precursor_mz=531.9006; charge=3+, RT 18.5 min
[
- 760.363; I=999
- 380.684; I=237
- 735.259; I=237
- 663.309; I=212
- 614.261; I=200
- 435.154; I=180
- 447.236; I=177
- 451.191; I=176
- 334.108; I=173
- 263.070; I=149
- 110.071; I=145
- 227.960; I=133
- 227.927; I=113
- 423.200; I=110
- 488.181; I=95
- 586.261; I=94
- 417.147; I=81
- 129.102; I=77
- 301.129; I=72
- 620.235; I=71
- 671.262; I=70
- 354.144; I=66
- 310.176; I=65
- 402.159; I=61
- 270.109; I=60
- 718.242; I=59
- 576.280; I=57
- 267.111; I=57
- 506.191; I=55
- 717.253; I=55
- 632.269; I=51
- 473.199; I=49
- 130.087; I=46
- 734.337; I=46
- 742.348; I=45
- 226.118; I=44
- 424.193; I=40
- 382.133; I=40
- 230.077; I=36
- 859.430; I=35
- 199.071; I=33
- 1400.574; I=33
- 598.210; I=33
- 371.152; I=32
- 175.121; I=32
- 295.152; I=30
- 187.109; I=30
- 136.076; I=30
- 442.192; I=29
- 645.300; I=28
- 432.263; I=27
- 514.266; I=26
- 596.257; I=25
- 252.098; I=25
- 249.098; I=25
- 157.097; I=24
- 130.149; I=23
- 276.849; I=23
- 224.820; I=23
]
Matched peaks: 760.36 y6, 380.68 y6++, 735.26 b7, 663.31 y5, 614.26 int(PSEHY), 435.15 b4, 447.24 y3, 451.19 int(PSEH), 334.11 b3, 263.07 b2, 110.07 imm H, 488.18 b5-H2O, 417.15 b4-H2O, 129.10 y1-H2O, 301.13 int(HY), 620.24 b6, 671.26 b7-CH4SO, 354.14 int(SEH), 310.18 y2, 402.16 int(TAND), 270.11 b3-CH4SO, 718.24 b7-NH3, 576.28 y4, 267.11 int(EH), 506.19 b5, 717.25 b7-H2O, 130.09 y1-NH3, 742.35 y6-H2O, 230.08 int(ND), 859.43 y7, 199.07 b2-CH4SO, 136.08 imm Y, 442.19 b5-CH4SO, 645.30 y5-H2O, 249.10 int(EH-H2O)
Best match: M(ox)DATANDVPSEHYK (99%)
Modified residues: oxidation on M1
Elemental formula: C66H100N18O26S
Cleavages seen: 11 of 13
Protein match: Protein disulfide-isomerase A4 (PDIA4, G5BET1)
Position in protein: 581-594
Organism: Heterocephalus glaber
Observed mass: 1592.680 Da

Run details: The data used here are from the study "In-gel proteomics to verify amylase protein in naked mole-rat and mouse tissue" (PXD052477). Organisms in this study: Mus musculus and Heterocephalus glaber. Conditions of this sample: extract: in-gel tryptic digest. Protease used: trypsin. Precursors were fragmented using HCD; instrument: Orbitrap Exploris 480.